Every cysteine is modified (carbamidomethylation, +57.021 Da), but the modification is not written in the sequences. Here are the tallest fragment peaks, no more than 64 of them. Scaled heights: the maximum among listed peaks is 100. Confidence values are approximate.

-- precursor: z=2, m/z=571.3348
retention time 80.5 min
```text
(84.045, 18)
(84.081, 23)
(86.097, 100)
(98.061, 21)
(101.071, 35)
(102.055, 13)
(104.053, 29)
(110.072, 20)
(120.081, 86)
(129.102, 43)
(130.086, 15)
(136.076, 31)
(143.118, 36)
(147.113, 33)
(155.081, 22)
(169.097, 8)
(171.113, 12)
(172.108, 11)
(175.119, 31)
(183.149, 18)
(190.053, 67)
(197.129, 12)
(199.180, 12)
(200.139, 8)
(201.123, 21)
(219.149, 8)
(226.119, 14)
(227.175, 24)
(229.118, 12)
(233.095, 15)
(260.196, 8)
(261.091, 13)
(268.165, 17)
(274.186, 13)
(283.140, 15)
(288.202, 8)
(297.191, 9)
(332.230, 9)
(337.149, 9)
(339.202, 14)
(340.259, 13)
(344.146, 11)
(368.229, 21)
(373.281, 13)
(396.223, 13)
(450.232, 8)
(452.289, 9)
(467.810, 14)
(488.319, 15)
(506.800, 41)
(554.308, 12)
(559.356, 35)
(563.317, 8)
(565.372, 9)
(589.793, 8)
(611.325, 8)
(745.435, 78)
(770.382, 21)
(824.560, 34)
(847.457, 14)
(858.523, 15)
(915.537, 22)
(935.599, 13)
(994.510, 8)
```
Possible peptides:
1. AGPGLWASLIR selected as M+1 (probable)
2. (+42.01)-M(+15.99)QPQIILLK (outside chance)
More than one peptide fits the precursor and some of the fragments.
Molecular formula: C53H85N15O13
Theoretical neutral mass: 1139.6451 Da
Peak assignments under the best match: imm(L/I) 86.097; a2 101.071; y1 175.119; b3 226.119; PGL internal 268.165; b4 283.140; y2 288.202; a5 368.229; b5 396.223; y4 488.319; y9^2 506.800; y5 559.356; y6 745.435; y7 858.523; y8 915.537

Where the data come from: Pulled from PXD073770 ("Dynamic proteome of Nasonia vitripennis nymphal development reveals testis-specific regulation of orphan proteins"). Sampled organism(s): Nasonia vitripennis. Enzyme used for proteolysis: trypsin. Recorded on Q Exactive HF.